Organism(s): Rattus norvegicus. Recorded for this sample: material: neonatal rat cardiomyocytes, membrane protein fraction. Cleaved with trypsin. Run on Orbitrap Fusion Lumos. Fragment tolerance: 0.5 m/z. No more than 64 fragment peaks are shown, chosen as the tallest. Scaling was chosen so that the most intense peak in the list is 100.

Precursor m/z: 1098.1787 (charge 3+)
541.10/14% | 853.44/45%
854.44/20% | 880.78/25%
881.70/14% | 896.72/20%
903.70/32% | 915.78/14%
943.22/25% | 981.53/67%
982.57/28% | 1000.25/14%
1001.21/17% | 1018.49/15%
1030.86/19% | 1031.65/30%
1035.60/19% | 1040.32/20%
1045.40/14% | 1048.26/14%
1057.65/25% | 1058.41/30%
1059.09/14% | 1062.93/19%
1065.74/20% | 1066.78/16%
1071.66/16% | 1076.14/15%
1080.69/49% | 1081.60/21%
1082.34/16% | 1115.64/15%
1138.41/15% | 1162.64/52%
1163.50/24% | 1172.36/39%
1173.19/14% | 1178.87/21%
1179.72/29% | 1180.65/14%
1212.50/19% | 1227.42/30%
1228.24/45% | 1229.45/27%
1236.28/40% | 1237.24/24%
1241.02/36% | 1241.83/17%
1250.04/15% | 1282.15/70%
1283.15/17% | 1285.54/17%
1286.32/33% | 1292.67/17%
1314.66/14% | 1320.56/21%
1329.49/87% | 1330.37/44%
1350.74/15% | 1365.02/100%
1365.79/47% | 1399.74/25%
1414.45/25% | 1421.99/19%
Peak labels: {"y7": 853.44, "y9": 981.53, "y10": 1080.69, "y10^2": 541.10, "y11": 1179.72, "y18^2": 1001.21, "y19^2": 1058.41, "y21^2": 1172.36, "y22^2": 1236.28, "y23^2": 1285.54, "y24^2": 1329.49, "y25^2": 1365.02, "b12": 1292.67, "b19^2": 1057.65, "y7 iso1": 854.44, "y9 iso1": 982.57, "y10 iso1": 1081.60, "y11 iso1": 1180.65}
What it could be:
1. FGSC(+57.02)IASVQDLNQDSYNDVVVGAPLEDSHR, 0.90
Elemental formula: C139H214N40O51S; Calculated monoisotopic mass: 3291.5102 Da; Bonds covered: 11 of 29; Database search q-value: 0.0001; Organism: Rattus norvegicus; Precursor neutral mass: 3291.514 Da; Order not fixed by the main ion series: F1-I5, D10-L11, Q13-V19, G22-A23, P24-R30